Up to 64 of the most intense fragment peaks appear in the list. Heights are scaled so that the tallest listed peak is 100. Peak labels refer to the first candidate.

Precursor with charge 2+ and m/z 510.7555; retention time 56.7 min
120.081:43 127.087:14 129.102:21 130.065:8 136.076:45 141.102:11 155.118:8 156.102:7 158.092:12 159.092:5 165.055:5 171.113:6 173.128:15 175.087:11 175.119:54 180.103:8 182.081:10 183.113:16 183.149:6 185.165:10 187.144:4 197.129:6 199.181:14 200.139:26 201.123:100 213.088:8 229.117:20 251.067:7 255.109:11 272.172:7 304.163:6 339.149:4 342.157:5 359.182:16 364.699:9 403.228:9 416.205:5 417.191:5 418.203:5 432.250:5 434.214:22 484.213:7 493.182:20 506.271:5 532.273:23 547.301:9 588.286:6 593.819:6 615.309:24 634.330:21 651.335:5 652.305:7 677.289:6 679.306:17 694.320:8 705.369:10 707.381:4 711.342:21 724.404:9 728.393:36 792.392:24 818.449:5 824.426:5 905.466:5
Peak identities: y1 +R = 175.119; y2 +E = 304.163; y3 +V = 403.228; y4 +E = 532.273; y5 +M(ox) = 679.306; y6 +L = 792.392; y7 +I = 905.466; b2 +DI = 229.117; y1-NH3 = 158.092; y5-CH4SO = 615.309; y6-CH4SO = 728.393; a2 = 201.123
Ranking:
  DILM(ox)EVER, probability 0.99
PTMs: oxidation on M4
Chemical formula: C42H73N11O16S
Calculated mass: 1019.4957 Da
Bond coverage: 7 of 7
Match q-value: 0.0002
Species: Salpingoeca rosetta
Neutral mass: 1019.496 Da
Order taken from the database: none

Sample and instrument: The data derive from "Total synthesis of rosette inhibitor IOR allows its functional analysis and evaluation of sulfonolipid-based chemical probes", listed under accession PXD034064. The sample was digested using trypsin.